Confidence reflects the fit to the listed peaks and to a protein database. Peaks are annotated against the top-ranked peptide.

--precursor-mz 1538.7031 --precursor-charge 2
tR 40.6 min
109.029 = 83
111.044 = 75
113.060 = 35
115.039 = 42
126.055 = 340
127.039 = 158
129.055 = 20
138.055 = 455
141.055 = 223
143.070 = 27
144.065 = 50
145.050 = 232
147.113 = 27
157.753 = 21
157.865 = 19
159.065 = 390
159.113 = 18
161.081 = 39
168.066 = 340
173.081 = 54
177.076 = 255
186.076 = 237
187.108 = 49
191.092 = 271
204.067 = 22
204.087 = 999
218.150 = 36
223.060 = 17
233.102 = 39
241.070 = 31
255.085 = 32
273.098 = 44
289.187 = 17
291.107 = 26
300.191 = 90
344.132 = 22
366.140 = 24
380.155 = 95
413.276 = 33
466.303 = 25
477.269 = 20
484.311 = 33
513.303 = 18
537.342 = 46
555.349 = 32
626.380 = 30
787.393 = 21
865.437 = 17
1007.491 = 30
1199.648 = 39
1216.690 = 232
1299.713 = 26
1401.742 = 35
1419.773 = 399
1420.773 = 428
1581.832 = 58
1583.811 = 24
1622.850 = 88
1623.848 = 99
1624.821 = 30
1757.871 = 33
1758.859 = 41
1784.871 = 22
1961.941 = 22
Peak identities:
147.113  y1 +K
218.150  y2 +A
289.187  y3 +A
477.269  y5 +ST
187.108  b2 +SV
300.191  b3 +I
413.276  b4 +I
484.311  b5 +A
555.349  b6 +A
626.380  b7 +A
787.393  y9-NH3
466.303  b5-H2O
537.342  b6-H2O
159.113  a2
138.055  ox HexNAc fragment
144.065  ox HexNAc fragment
168.066  ox HexNAc-2H2O
186.076  ox HexNAc-H2O
204.087  ox HexNAc
366.140  ox HexHexNAc
1216.690  Y0
1419.773  Y1
1622.850  Y2
1420.773  Y1 iso1
1623.848  Y2 iso1
Best candidate: SVIIAAANSTAAK with an N-glycan of about 1858 Da, composition not settled, taking the precursor as the M+2 isotope peak (probable)
Neutral mass: 3075.392 Da

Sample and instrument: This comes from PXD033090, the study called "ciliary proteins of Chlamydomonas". The sample was obtained from Chlamydomonas reinhardtii. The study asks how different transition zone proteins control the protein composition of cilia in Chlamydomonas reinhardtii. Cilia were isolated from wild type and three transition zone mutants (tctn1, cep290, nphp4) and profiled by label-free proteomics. Cilia isolated by pH shock deciliation and sucrose gradient; RIPA lysis, acetone precipitation, reduction/alkylation, trypsin digestion in SDC; nano-LC C18 (EASY-nLC1200) on Q Exactive HF-X, DDA top 20 HCD; label-free quantification. Recorded for this sample: strain: 21gr (CC-1690, mt+); genotype: wild type; material: cilia. Proteins were proteolysed with trypsin. Spectra were acquired by HCD fragmentation.